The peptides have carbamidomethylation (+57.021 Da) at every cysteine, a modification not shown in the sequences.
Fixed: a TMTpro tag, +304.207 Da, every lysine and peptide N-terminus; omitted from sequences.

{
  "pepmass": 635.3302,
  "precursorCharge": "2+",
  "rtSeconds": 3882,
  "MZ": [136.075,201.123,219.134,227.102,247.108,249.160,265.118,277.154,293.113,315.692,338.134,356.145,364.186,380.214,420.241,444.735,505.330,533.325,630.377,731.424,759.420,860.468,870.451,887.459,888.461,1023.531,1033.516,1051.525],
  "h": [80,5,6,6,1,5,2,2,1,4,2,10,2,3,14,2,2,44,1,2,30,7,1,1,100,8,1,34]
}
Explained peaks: 136.08 (imm Y), 201.12 (y2-18), 219.13 (y2), 227.10 (internal PE), 249.16 (internal YL-28), 265.12 (internal EY-28), 277.15 (internal YL), 293.11 (internal EY), 338.13 (internal PEE-18), 356.15 (internal PEE), 364.19 (y3-18), 420.24 (b1), 505.33 (a2), 533.33 (b2), 630.38 (b3), 731.42 (a4), 759.42 (b4), 860.47 (a5), 870.45 (b5-18), 888.46 (b5), 1023.53 (a6), 1033.52 (b6-18), 1051.53 (b6)
Top hit: DLPEEYLS - secure, 99%
Mods: only the fixed ones; Theoretical neutral mass: 1268.6461 Da; Precursor mass error: -0.2 ppm; Intensity explained: 97%; Bond coverage: 6 of 7; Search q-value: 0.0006; Termini: one end was not made by the enzyme

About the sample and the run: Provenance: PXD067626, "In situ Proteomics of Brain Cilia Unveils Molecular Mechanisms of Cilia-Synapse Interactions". The sample material stems from Mus musculus. Sample details: extract: streptavidin-enriched biotinylated proteins; fraction: fraction 1. Protease for the digest: trypsin. Fragmentation mode: HCD.